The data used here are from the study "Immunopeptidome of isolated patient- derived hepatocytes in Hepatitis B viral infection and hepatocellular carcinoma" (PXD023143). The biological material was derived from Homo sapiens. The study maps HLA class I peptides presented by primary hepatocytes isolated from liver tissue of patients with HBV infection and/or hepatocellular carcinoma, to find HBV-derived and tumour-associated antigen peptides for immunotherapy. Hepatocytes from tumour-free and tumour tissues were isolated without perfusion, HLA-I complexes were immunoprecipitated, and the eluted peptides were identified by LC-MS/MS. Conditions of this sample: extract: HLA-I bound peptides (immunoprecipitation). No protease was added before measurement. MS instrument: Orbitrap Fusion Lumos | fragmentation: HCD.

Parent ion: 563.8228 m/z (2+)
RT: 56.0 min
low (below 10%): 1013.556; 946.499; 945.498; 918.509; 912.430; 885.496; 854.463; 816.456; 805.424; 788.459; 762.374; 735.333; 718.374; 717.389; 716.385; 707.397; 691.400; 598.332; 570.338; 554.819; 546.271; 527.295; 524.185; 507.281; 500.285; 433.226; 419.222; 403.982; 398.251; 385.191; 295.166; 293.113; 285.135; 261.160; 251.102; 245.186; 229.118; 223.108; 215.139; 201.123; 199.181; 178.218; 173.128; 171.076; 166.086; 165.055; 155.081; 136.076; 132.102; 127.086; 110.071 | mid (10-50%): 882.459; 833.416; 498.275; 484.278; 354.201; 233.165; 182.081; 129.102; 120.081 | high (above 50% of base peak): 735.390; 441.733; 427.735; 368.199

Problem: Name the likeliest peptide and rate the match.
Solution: IQREAHFLL (very high, 99%)

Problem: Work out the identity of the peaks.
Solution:
y1	132.10
y2	245.19
y7	885.50
y8	1013.56
y8^2	507.28
b3	398.25
b4	527.30
b5	598.33
b6	735.39
b6^2	368.20
b7	882.46
b7^2	441.73
b8^2	498.28
a5	570.34
a6	707.40
a7	854.46
precursor-18^2	554.82
int(FL-28)	233.17
int(FL)	261.16
int(HF)	285.14
immonium H	110.07
immonium F	120.08

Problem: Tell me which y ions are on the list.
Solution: y1, y2, y7 and y8.

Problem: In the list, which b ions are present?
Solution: b3, b4, b5, b6, b7 and b8.

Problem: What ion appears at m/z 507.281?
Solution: Peak at m/z 507.281, assigned y8^2: the last 8 residues (QREAHFLL), charge 2+.

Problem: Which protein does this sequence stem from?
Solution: Cytochrome P450 2E1 (CYP2E1, P05181), residues 147 to 155.